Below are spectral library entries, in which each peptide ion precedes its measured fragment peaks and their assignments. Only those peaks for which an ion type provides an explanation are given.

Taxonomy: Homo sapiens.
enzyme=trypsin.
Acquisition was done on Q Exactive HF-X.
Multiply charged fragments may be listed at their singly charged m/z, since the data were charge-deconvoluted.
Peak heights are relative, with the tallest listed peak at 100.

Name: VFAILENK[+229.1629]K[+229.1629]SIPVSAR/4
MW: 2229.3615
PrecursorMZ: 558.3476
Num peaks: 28
102.055 6 immonium E
112.087 1 immonium R-NH3
120.081 69 immonium F
157.134 8 internal AI-CO
175.119 22 y1
185.128 5 internal AI
191.117 2 internal FA-CO
201.124 2 internal SI
219.113 3 internal FA
219.149 40 a2
230.170 46 tag ion
247.144 25 b2
318.181 8 b3
333.187 2 y3
481.987 4 y9+++
529.309 24 y5
544.348 4 b5
642.395 3 y6
729.422 2 y7
844.015 2 y11++
1115.683 22 prec++
1669.012 4 y11-H2O
1687.028 24 y11
1800.109 51 y12
1913.198 26 y13
1967.222 7 b14-H2O
1984.231 100 y14
2131.304 26 y15
Probability: 99%

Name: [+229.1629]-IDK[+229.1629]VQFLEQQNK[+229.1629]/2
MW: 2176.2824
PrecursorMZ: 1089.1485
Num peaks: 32
230.170 36 tag ion
315.259 3 a1
343.254 4 b1
376.275 9 y1
458.281 11 b2
473.292 1 y2-NH3
490.319 8 y2
601.352 1 y3-NH3
618.377 5 y3
729.409 2 y4-NH3
746.436 6 y4
787.544 3 a3
815.539 8 b3
875.479 5 y5
886.611 3 a4
914.607 7 b4
988.563 4 y6
1042.666 8 b5
1135.632 5 y7
1161.739 2 a6
1189.735 7 b6
1246.664 2 y8-NH3
1263.688 5 y8
1302.819 4 b7
1345.734 1 y9-NH3
1362.756 3 y9
1431.861 7 b8
1559.919 5 b9
1687.975 3 b10
1720.016 21 y10
1835.042 4 y11
2177.294 100 prec
Probability: 99%

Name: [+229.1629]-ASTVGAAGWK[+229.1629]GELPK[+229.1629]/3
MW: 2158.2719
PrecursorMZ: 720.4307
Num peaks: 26
102.055 13 immonium E
159.092 3 immonium W
230.170 66 tag ion
273.212 5 a1
301.207 8 b1
376.276 9 y1
388.239 4 b2
473.328 32 y2
489.287 8 b3
586.413 7 y3
588.356 5 b4
645.377 5 b5
716.415 6 b6
722.441 3 y9++
772.479 8 y5
786.467 4 y11++
843.983 4 b13++
844.472 6 b8
1129.737 6 y6
1315.818 3 y7
1372.837 9 y8
1387.808 7 b10
1573.878 21 b12
1671.004 4 y12
1859.081 5 y14
2159.283 100 prec
Probability: 99%

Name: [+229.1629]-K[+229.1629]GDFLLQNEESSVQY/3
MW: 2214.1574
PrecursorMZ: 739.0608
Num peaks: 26
101.071 25 immonium Q
102.055 24 immonium E
120.081 17 immonium F
136.076 31 immonium Y
182.081 16 y1
230.170 100 tag ion
292.129 52 y2-H2O
293.113 29 y2-NH3
310.140 11 y2
759.476 48 b3
906.544 23 b4
991.632 17 a5
1019.629 92 b5
1104.716 14 a6
1132.713 91 b6
1232.773 11 a7
1260.771 97 b7
1357.785 9 b8-NH3
1374.815 57 b8
1475.862 14 a9
1503.859 64 b9
1615.874 7 b10-NH3
1632.900 29 b10
1701.919 11 b11-H2O
1788.948 13 b12-H2O
2215.179 22 prec
Probability: 99%

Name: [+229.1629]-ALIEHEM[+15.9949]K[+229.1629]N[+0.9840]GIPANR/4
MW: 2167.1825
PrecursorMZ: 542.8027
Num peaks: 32
102.055 14 immonium E
110.071 100 immonium H
112.087 4 immonium R-NH3
158.092 7 y1-NH3
175.119 37 y1
229.130 7 y4++
230.170 53 tag ion
272.135 5 y2-NH3
273.212 5 a1
301.207 14 b1
360.197 4 y3
386.296 5 a2
414.291 38 b2
440.225 13 y4-NH3
457.252 30 y4
628.423 7 a4
656.419 75 b4
742.384 12 y7
765.483 6 a5
793.477 37 b5
894.525 8 a6
922.519 17 b6
1005.561 4 b7-CH4SO
1182.681 35 y9-CH4SO
1311.724 32 y10-CH4SO
1375.721 4 y10
1448.782 16 y11-CH4SO
1477.842 16 b9-CH4SO
1534.866 11 b10-CH4SO
1541.839 8 b9
1598.859 8 b10
1647.949 6 b11-CH4SO
Probability: 95%